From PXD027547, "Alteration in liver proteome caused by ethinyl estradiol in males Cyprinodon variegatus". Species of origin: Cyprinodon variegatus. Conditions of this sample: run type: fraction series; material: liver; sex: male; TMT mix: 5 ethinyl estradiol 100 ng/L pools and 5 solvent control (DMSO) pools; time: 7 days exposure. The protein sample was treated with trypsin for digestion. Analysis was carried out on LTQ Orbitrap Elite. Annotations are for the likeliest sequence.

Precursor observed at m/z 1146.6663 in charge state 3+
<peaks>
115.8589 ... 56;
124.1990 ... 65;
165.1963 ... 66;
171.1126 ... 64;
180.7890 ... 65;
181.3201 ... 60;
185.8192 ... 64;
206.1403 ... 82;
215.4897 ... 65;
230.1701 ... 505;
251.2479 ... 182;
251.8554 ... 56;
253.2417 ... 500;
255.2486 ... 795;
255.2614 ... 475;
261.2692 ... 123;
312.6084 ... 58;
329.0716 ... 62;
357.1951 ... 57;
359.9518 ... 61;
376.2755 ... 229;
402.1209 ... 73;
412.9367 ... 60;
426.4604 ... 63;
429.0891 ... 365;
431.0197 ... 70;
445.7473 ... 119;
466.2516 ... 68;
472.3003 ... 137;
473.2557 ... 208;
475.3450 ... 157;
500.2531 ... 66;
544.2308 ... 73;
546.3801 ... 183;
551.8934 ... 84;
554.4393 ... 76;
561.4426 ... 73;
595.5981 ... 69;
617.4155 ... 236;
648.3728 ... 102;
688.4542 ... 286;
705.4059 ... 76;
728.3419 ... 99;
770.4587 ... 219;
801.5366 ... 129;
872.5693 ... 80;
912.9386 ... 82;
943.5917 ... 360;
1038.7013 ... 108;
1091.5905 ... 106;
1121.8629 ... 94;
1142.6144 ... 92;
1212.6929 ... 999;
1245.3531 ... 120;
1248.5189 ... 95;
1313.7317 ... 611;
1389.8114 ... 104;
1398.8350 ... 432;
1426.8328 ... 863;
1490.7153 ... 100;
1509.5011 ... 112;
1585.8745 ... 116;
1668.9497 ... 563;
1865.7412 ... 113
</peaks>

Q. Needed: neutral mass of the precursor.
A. That works out to 3436.977 Da: (m/z − 1.00728) × 3.

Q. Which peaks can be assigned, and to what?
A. y_1 +K[TMT6plex] 376.2755; y_2 +V 475.3450; y_3 +A 546.3801; y_4 +A 617.4155; y_5 +A 688.4542; y_6 +L 801.5366; y_7 +A 872.5693; b_3 +[TMT6plex]-AGD 473.2557; b_5 +LK[TMT6plex] 943.5917; b_5++ 472.3003; b_8 +PGD 1212.6929; b_9 +T 1313.7317; b_10 +I 1426.8328; b_11++ +I 770.4587; b_12 +E 1668.9497; b_9-H2O++ 648.3728; b_10-NH3++ 705.4059; a_10 1398.8350; internal GI 171.1126; cleaved tag 230.1701

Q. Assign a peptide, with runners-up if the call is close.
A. [TMT6plex]-AGDLK[TMT6plex]PGDTIIEPTSGNTGIGLALAAAVK[TMT6plex]
ID confidence: 99%
Other possibilities: none in contention

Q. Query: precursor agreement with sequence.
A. With a calculated m/z of 1146.6656, the error comes to +0.6 ppm.

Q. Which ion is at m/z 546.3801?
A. m/z: 546.3801 | Ion: y_3 | Description: the last 3 residues (AVK), charge 1+